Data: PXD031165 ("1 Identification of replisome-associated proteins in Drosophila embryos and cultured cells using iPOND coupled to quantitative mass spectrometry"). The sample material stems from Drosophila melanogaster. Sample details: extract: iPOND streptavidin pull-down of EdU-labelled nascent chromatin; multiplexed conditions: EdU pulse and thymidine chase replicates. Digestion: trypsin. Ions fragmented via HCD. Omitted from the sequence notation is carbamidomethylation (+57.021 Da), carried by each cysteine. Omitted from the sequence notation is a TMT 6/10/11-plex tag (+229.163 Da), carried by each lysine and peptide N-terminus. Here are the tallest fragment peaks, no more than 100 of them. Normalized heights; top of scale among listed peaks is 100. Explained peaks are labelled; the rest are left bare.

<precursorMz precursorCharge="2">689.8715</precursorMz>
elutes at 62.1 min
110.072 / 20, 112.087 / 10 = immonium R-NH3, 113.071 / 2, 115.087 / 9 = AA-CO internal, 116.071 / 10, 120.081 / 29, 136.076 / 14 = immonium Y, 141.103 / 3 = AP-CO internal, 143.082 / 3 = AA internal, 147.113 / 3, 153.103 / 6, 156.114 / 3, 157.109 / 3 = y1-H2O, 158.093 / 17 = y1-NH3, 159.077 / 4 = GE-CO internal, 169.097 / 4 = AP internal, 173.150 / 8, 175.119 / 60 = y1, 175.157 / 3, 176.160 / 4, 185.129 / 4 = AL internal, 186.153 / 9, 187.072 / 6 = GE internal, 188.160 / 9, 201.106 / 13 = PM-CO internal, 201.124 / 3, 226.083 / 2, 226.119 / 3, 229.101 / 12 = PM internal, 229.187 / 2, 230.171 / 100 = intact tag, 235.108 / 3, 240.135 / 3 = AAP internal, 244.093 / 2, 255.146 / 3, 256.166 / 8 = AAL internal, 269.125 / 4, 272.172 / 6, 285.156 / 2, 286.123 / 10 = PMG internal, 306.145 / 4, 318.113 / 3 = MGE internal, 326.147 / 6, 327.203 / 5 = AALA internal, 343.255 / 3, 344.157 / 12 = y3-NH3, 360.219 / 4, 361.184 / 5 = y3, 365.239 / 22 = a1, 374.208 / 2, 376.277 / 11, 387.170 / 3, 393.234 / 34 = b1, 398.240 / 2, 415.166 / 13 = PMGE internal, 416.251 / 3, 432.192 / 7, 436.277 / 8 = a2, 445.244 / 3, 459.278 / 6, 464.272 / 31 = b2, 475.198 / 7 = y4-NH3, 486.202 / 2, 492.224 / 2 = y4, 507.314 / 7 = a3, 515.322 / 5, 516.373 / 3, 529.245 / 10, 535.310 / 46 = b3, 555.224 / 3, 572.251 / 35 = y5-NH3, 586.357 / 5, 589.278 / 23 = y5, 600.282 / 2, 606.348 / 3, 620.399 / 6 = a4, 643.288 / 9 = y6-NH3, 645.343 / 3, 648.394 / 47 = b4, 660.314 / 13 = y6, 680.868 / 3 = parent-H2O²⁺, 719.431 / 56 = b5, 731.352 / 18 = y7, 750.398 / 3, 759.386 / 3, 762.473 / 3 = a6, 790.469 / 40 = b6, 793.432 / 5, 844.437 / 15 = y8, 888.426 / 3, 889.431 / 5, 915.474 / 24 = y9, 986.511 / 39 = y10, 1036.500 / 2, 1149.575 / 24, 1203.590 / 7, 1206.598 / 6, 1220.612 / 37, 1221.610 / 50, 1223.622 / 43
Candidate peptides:
  YAALAAPMGER (prob. 99%)
Elemental formula: C58[13C]4H100N15[15N]O17S | Calculated mass: 1377.7278 Da | Error: +0.5 ppm | Explained intensity: 66% | Cleavages seen: 9 of 10 | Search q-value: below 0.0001 | Measured neutral mass: 1377.728 Da | Order not fixed by the main ion series: G9-E10